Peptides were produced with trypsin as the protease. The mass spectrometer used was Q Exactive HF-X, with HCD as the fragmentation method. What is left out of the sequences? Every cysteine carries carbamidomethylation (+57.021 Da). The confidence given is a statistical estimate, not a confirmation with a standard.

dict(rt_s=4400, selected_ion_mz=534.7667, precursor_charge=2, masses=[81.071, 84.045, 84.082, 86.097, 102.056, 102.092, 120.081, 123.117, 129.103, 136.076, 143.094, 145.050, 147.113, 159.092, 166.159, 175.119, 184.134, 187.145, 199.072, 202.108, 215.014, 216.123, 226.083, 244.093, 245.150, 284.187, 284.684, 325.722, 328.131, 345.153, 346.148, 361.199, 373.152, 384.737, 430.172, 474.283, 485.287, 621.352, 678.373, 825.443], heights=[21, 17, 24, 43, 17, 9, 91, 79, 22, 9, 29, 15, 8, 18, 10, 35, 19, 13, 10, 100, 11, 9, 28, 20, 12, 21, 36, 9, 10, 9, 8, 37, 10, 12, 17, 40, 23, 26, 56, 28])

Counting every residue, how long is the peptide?
Residues: 8.

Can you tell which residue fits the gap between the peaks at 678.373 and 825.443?
A residue mass of 147.068, that of phenylalanine (F), matches the observed gap of 147.070.

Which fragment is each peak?
120.081: F immonium | 678.373: y_5 | 86.097: L/I immonium | 474.283: y_3 | 361.199: y_2 | 175.119: y_1 | 226.083: b_2-H2O | 825.443: y_6 | 621.352: y_4 | 244.093: b_2 | 159.092: W immonium | 84.045: E-H2O immonium | 430.172: b_4-H2O | 102.056: a_1 | 373.152: b_3-H2O

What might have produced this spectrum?
ENFGFIWR
Match confidence: 0.99

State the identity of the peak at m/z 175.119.
m/z 175.119 corresponds to y_1, i.e. the last residue (R), charge 1+.